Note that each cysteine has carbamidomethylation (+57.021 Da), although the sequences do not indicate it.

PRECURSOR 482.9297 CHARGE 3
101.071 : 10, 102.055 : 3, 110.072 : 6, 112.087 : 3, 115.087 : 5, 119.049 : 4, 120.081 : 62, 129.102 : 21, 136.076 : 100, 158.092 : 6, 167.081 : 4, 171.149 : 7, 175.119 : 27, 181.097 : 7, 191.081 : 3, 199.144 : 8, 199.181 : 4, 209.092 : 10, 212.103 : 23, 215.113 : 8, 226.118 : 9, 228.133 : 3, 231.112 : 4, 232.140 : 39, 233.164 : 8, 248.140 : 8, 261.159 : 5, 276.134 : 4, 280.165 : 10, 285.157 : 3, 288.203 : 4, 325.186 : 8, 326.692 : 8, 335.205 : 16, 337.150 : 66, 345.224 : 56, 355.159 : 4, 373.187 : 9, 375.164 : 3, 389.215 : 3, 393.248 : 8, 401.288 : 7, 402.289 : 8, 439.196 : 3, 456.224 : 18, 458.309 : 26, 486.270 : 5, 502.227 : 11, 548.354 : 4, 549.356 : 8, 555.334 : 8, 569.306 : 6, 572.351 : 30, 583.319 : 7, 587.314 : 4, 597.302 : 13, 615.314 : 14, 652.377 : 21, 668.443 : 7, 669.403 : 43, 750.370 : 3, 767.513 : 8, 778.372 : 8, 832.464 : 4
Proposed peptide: EPQFIYPNIIGR (confident)
PTMs: none
Matched intensity: 78%
Protein match: Actin-related protein T3 (ACTRT3, Q9BYD9)
Measured neutral mass: 1445.767 Da
Ions assigned: [(101.071, "imm. Q"), (102.055, "a1"), (112.087, "imm. R-NH3"), (120.081, "imm. F"), (136.076, "imm. Y"), (158.092, "y1-NH3"), (175.119, "y1"), (209.092, "b2-H2O"), (212.103, "internal-PN"), (215.113, "y2-NH3"), (226.118, "internal-PQ"), (228.133, "internal-NI"), (232.140, "y2"), (233.164, "internal-FI-CO"), (248.140, "internal-QF-CO"), (261.159, "internal-FI"), (276.134, "internal-QF"), (325.186, "internal-PNI"), (326.692, "y6-NH3++"), (335.205, "y6++"), (337.150, "b3-H2O"), (345.224, "y3"), (355.159, "b3"), (373.187, "internal-PQF"), (375.164, "internal-YPN"), (389.215, "internal-QFI"), (458.309, "y4"), (486.270, "internal-PQFI"), (502.227, "b4"), (572.351, "y5"), (587.314, "a5"), (597.302, "b5-H2O"), (615.314, "b5"), (652.377, "y6-NH3"), (669.403, "y6"), (778.372, "b6"), (832.464, "y7")]

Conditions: Sample origin: Homo sapiens. Sample conditions: material: ejaculated spermatozoa. Peptides were generated by digestion with trypsin. Fragment ions were generated by HCD.